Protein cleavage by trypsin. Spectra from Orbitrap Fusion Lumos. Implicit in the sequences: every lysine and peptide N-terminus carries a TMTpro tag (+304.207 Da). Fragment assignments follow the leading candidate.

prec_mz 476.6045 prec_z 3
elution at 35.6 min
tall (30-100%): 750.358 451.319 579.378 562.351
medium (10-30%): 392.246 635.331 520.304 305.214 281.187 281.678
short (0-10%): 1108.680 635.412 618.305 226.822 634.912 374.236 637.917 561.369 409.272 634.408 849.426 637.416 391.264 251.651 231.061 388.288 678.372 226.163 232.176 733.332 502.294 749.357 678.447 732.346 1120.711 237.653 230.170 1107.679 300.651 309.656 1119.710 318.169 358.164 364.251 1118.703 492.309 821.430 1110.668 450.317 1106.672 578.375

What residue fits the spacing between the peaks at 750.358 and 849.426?
The step is 99.068; valine (V) has residue mass 99.068 and matches it.

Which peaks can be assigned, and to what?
{"451.319": "y1", "226.163": "y1^2+", "579.378": "y2", "678.447": "y3", "392.246": "b1", "520.304": "b2", "635.331": "b3", "750.358": "b4", "849.426": "b5", "561.369": "y2-H2O", "562.351": "y2-NH3", "281.678": "y2-NH3^2+", "502.294": "b2-H2O", "618.305": "b3-NH3", "732.346": "b4-H2O", "733.332": "b4-NH3", "364.251": "a1", "492.309": "a2", "821.430": "a5", "231.061": "int(DD)", "305.214": "intact tag"}

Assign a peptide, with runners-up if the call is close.
1) SQDDVQK | 99%